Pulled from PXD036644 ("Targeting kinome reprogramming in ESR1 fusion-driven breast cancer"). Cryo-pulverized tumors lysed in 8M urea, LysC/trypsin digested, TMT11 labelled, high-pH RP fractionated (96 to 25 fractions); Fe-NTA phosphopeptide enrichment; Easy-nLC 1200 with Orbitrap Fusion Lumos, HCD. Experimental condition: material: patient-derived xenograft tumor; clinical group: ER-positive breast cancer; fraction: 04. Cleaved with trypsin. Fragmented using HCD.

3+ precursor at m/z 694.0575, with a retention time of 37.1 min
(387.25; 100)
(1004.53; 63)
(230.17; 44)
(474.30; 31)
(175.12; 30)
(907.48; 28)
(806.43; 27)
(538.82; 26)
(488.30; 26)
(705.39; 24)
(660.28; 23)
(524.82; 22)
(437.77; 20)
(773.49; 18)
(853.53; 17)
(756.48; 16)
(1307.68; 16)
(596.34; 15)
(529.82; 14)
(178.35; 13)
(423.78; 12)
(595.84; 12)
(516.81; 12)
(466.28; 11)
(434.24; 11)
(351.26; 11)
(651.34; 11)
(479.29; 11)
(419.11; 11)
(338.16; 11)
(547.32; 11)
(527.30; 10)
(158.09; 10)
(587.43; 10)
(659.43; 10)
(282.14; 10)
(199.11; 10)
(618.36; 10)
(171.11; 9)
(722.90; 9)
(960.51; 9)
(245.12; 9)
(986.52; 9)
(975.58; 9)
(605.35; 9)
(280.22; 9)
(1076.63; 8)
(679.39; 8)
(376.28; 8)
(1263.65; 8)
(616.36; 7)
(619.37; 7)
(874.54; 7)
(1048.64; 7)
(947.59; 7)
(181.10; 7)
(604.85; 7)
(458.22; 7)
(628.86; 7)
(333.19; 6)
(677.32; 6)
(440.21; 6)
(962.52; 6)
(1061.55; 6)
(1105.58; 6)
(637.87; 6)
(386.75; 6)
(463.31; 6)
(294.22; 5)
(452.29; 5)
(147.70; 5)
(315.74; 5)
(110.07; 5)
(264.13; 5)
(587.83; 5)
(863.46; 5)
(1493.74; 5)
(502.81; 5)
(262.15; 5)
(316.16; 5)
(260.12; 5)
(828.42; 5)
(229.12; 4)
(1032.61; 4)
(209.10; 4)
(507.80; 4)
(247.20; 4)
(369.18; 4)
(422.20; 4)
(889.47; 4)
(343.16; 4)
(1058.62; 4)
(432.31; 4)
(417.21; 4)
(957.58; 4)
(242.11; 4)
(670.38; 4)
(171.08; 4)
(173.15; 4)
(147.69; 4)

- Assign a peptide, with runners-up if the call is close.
  [TMT6plex]-K[TMT6plex]ADTTTPTTSAITASR
Match probability: 99%

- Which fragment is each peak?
  158.09 = y1-17; 171.11 = internal TP-28; 175.12 = y1; 181.10 = internal TP-18; 199.11 = internal TP; 230.17 = whole tag; 242.11 = internal TSA-18; 245.12 = y2-17; 260.12 = internal TSA; 262.15 = y2; 294.22 = b1^2+; 316.16 = y3-17; 333.19 = y3; 387.25 = b3^2+; 417.21 = y4-17; 434.24 = y4; 437.77 = b4^2+; 458.22 = internal PTTSA; 479.29 = b5-18^2+; 488.30 = b5^2+; 529.82 = b6-18^2+; 538.82 = b6^2+; 547.32 = y5; 587.43 = b1; 618.36 = y6; 628.86 = b8-18^2+; 637.87 = b8^2+; 679.39 = b9-18^2+; 705.39 = y7; 722.90 = b10-18^2+; 773.49 = b3; 806.43 = y8; 874.54 = b4; 889.47 = y9-18; 907.48 = y9; 947.59 = a5; 957.58 = b5-18; 975.58 = b5; 986.52 = y10-18; 1004.53 = y10; 1048.64 = a6; 1058.62 = b6-18; 1076.63 = b6; 1105.58 = y11; 1307.68 = y13; 1493.74 = y15

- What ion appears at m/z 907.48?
  That's y9 at m/z 907.48, in other words the last 9 residues (TTSAITASR), charge 1+.

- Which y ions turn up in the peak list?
  y1, y2, y3, y4, y5, y6, y7, y8, y9, y10, y11, y13 and y15.

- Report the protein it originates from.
  Bromodomain-containing protein 3 (BRD3, Q15059, Homo sapiens), residues 245 to 260 (not unique: other genes encoding it, 1).

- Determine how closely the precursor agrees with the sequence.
  Using the theoretical m/z of 694.0599, one obtains an error of -3.4 ppm.